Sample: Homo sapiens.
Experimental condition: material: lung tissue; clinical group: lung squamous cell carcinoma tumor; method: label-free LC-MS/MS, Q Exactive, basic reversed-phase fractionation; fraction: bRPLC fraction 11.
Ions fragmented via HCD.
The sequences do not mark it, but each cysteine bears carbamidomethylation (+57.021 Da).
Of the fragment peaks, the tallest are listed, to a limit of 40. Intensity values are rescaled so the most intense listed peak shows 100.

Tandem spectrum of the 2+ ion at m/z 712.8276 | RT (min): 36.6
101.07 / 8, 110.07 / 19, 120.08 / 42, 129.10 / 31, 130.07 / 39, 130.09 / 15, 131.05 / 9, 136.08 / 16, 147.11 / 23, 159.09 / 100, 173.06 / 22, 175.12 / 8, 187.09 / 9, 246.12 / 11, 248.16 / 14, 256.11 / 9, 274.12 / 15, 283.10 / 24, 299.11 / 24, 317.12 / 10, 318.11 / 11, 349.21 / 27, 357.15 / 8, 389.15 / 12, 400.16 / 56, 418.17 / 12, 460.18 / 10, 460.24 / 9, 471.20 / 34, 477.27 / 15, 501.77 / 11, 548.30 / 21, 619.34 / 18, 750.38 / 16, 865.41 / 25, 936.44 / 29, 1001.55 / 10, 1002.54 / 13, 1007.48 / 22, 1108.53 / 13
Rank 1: (carb)-SWTAADMAAQTTK (0.99)
Mods: carbamylation on the N-terminus; Chemical formula: C59H93N17O22S; Calculated monoisotopic mass: 1423.6402 Da; Precursor mass error: +0.3 ppm; Observed mass: 1423.641 Da; Residues whose order the peaks leave open: none
Explained peaks:
101.07 Imm-Q
129.10 y_1-H2O+
130.09 y_1-NH3+
131.05 b_1+
147.11 y_1+
159.09 Imm-W
248.16 y_2+
299.11 b_2-H2O+
317.12 b_2+
318.11 int ADM
349.21 y_3+
389.15 int AADM
400.16 b_3-H2O+
418.17 b_3+
460.24 y_4-NH3+
471.20 b_4-H2O+
477.27 y_4+
548.30 y_5+
619.34 y_6+
750.38 y_7+
865.41 y_8+
936.44 y_9+
1007.48 y_10+
1108.53 y_11+